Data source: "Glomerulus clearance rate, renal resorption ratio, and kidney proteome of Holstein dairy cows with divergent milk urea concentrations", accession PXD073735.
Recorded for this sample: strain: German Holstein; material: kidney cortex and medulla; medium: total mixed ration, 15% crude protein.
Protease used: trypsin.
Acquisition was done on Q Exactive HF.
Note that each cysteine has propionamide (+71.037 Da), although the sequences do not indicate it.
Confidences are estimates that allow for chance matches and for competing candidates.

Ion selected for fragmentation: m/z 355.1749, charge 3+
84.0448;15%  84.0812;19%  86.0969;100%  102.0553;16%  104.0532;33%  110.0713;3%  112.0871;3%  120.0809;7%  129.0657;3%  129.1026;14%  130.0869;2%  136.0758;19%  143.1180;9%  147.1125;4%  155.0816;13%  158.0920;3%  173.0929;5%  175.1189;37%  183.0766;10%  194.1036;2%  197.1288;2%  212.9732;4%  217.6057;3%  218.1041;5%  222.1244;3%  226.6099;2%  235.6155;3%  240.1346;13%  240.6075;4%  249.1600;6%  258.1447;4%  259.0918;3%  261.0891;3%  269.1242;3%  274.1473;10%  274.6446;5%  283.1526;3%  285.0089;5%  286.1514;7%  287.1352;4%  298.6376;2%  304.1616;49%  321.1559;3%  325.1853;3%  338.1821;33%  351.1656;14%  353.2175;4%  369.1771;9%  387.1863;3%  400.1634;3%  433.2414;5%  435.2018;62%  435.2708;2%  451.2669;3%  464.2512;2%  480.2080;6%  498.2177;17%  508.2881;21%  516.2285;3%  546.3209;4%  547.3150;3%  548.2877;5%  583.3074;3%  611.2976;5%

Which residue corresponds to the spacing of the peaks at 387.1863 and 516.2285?
The peaks are 129.0422 apart, matching glutamate (E) with residue mass 129.0426.

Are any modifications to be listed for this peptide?
No.

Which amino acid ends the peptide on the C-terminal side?
R = arginine.

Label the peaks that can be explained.
y1 +R at 175.1189; y2 +E at 304.1616; y3 +M at 435.2018; y3++ at 218.1041; y4 +L at 548.2877; y4++ at 274.6446; b2 +EK at 258.1447; b3 +E at 387.1863; b4 +E at 516.2285; y1-NH3 at 158.0920; y2-H2O at 286.1514; y2-NH3 at 287.1352; b2-H2O at 240.1346; b3-H2O at 369.1771; b4-H2O at 498.2177; b5-H2O at 611.2976; a1 at 102.0553; int. EE at 259.0918; int. ME at 261.0891; immonium E-H2O at 84.0448; immonium K-NH3 at 84.0812; immonium L/I at 86.0969; immonium M at 104.0532; immonium R-NH3 at 112.0871

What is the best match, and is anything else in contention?
EKEELMER - 99%